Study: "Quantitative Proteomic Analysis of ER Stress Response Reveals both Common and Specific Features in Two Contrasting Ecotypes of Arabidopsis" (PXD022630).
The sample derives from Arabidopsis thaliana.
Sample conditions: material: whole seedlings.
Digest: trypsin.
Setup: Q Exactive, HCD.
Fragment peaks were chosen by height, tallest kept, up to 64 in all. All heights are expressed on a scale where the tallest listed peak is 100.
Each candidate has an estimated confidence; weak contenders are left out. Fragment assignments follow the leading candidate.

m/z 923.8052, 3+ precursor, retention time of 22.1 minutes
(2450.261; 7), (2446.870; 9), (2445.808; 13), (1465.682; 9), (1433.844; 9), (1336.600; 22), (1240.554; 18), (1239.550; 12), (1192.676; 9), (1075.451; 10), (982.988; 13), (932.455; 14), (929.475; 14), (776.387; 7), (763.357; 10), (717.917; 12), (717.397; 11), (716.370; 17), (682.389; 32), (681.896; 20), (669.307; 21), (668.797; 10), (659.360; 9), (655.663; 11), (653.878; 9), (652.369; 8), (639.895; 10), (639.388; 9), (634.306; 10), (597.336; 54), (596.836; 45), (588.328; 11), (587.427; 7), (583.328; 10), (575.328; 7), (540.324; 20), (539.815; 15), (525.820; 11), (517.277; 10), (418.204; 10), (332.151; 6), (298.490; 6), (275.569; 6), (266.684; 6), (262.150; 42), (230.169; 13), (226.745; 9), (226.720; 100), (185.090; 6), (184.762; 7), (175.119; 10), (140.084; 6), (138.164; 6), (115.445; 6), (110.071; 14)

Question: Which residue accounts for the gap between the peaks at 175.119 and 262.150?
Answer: Here the gap is 87.031, a match for serine (S) with its residue mass of 87.032.

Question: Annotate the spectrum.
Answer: 597.336 b6²⁺+i; 596.836 b6²⁺; 262.150 y2; 682.389 b8²⁺+i; 1336.600 y12; 681.896 b8²⁺; 540.324 b5²⁺+i; 1240.554 y11+i; 539.815 b5²⁺; 230.169 intact tag; 1239.550 y11; 588.328 b6-NH3²⁺; 717.397 b9²⁺; 668.797 y12²⁺; 634.306 y6; 175.119 y1; 763.357 y7; 1192.676 b6; 1433.844 b9; 587.427 b1

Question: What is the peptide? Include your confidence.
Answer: {"[TMT6plex]-K[TMT6plex]FSEQNIGAPPSYEEAVSDSR": 0.99}

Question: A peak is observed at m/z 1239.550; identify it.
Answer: m/z 1239.550 = y11; the last 11 residues (PSYEEAVSDSR), charge 1+.

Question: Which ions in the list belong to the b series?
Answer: b1, b5, b6, b8 and b9.

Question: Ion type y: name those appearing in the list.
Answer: y1, y2, y6, y7, y11 and y12.

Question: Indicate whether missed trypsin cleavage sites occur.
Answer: The missed-cleavage count is 1, with no cut after K1.